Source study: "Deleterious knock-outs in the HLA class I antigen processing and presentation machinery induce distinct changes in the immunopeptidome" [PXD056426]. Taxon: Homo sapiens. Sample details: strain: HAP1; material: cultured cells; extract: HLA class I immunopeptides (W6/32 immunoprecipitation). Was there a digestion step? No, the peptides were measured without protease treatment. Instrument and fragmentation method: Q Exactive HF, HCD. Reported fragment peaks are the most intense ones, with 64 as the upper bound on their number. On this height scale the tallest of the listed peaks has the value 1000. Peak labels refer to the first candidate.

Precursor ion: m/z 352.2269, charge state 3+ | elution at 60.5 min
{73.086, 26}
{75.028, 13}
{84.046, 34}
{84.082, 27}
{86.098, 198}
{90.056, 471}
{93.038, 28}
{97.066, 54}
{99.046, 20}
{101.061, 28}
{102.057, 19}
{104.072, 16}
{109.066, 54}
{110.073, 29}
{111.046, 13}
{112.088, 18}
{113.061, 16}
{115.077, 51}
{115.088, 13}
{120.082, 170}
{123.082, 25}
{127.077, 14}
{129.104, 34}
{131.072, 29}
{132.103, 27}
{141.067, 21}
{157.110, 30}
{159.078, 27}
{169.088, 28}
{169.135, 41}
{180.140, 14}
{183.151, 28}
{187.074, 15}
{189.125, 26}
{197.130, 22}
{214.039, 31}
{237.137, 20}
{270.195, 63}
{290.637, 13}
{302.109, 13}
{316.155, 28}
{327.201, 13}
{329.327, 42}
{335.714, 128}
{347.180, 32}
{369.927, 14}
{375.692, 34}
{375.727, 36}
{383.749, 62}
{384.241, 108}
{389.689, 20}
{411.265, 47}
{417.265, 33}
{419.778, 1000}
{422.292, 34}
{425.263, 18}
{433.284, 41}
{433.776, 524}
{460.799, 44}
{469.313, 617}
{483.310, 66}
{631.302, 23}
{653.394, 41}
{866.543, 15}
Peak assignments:
  90.056 y1
  189.125 y2
  270.195 b2
  417.265 b3
  335.714 b5(2+)
  384.241 b6(2+)
  866.543 b7
  433.776 b7(2+)
  483.310 b8(2+)
  653.394 b5-17
  327.201 b5-17(2+)
  375.727 b6-17(2+)
  425.263 b7-17(2+)
  86.098 immonium L/I
  112.088 immonium R-17
  120.082 immonium F
Candidate: RLFPRPVVA 99%
PTMs: none
Molecular formula: C50H83N15O10
Calculated mass: 1053.6447 Da
Explained intensity: 40%
Cleavages seen: 6 of 8
Measured neutral mass: 1053.659 Da